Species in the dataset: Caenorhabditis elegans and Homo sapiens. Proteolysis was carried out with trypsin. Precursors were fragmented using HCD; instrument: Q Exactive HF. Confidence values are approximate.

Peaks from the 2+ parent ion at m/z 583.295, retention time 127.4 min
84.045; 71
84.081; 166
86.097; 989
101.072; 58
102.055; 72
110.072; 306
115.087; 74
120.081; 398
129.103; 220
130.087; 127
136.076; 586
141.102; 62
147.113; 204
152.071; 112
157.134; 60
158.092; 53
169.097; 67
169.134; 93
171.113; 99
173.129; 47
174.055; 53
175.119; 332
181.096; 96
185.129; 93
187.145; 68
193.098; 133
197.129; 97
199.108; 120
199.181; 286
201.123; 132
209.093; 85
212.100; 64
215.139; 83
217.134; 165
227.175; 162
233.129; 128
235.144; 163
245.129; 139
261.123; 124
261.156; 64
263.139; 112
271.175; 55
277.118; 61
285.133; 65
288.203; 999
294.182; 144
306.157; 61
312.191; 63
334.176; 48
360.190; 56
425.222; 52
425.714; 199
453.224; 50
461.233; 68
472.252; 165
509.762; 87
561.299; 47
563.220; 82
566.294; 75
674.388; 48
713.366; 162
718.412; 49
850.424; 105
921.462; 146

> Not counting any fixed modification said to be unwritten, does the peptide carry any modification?
No reportable modification.

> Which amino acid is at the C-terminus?
It is arginine (R).

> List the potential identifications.
FPAHFYDLR [0.99]

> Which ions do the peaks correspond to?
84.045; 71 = ?
84.081; 166 = ?
86.097; 989 = L/I immonium
101.072; 58 = ?
102.055; 72 = ?
110.072; 306 = H immonium
115.087; 74 = ?
120.081; 398 = F immonium
129.103; 220 = ?
130.087; 127 = ?
136.076; 586 = Y immonium
141.102; 62 = int. PA-CO
147.113; 204 = ?
152.071; 112 = ?
157.134; 60 = ?
158.092; 53 = y1-NH3
169.097; 67 = int. PA
169.134; 93 = ?
171.113; 99 = ?
173.129; 47 = ?
174.055; 53 = ?
175.119; 332 = y1
181.096; 96 = ?
185.129; 93 = ?
187.145; 68 = ?
193.098; 133 = ?
197.129; 97 = ?
199.108; 120 = ?
199.181; 286 = ?
201.123; 132 = ?
209.093; 85 = ?
212.100; 64 = ?
215.139; 83 = ?
217.134; 165 = a2
227.175; 162 = ?
233.129; 128 = ?
235.144; 163 = ?
245.129; 139 = b2
261.123; 124 = ?
261.156; 64 = ?
263.139; 112 = ?
271.175; 55 = y2-NH3
277.118; 61 = ?
285.133; 65 = int. HF
288.203; 999 = y2
294.182; 144 = ?
306.157; 61 = int. PAH
312.191; 63 = ?
334.176; 48 = ?
360.190; 56 = ?
425.222; 52 = ?
425.714; 199 = y6(2+)
453.224; 50 = b4
461.233; 68 = y7(2+)
472.252; 165 = ?
509.762; 87 = y8(2+)
561.299; 47 = ?
563.220; 82 = ?
566.294; 75 = y4
674.388; 48 = ?
713.366; 162 = y5
718.412; 49 = ?
850.424; 105 = y6
921.462; 146 = y7

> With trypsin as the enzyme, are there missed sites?
No.

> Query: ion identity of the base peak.
That's y2 at m/z 288.203, in other words the last 2 residues (LR), charge 1+.